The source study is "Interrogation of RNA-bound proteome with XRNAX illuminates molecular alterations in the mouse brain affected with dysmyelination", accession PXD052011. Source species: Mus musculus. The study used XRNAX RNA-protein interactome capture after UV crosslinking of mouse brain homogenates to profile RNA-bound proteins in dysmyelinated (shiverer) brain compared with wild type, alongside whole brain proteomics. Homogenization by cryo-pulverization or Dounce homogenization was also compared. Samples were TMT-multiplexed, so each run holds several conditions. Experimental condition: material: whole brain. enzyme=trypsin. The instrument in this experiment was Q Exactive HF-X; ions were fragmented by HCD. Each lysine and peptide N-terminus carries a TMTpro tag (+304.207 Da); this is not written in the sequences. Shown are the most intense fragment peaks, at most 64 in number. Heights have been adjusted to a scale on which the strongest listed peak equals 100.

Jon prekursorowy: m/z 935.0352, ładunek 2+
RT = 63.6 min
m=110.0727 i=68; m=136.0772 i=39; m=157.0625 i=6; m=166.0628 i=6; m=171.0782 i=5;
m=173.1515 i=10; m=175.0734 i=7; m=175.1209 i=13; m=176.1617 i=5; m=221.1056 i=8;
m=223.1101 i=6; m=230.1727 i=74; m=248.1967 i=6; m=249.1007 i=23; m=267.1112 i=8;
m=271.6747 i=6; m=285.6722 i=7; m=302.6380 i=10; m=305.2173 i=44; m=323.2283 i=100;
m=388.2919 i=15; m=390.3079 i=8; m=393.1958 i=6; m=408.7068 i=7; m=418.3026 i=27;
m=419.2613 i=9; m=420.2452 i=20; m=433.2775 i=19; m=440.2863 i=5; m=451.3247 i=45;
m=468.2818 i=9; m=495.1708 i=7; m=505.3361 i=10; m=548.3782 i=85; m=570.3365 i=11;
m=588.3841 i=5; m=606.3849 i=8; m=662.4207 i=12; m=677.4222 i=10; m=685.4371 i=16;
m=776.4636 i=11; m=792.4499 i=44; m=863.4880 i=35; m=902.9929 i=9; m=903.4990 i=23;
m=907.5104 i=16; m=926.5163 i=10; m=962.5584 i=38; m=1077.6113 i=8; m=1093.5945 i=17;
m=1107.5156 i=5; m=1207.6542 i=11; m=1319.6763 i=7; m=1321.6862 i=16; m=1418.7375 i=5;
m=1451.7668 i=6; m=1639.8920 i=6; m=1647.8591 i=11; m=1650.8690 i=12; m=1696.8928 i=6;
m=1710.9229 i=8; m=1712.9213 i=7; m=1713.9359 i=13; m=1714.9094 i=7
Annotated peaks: 451.3247 is y1; 548.3782 is y2; 662.4207 is y3; 776.4636 is y4; 907.5104 is y5; 1077.6113 is y7; 1451.7668 is y11; 418.3026 is b1; 505.3361 is b2; 606.3849 is b3; 677.4222 is b4; 792.4499 is b5; 863.4880 is b6; 962.5584 is b7; 1093.5945 is b8; 1207.6542 is b9; 1321.6862 is b10; 1418.7375 is b11; 390.3079 is a1; 926.5163 is parent-NH3²⁺; 305.2173 is tag ion
Best candidate: LSTADAVMNNPK
Conf.: 0.99
Formula: C68[13C]14H139N17[15N]4O25S
Mass error: +12.6 ppm
Share of listed intensity explained: 42%
Backbone bonds with an ion: 11 of 11
Source protein: Hemoglobin subunit beta (HBB, P02070)
Protein positions: 47-58
Termini: one end was not made by the enzyme
Order taken from the database: none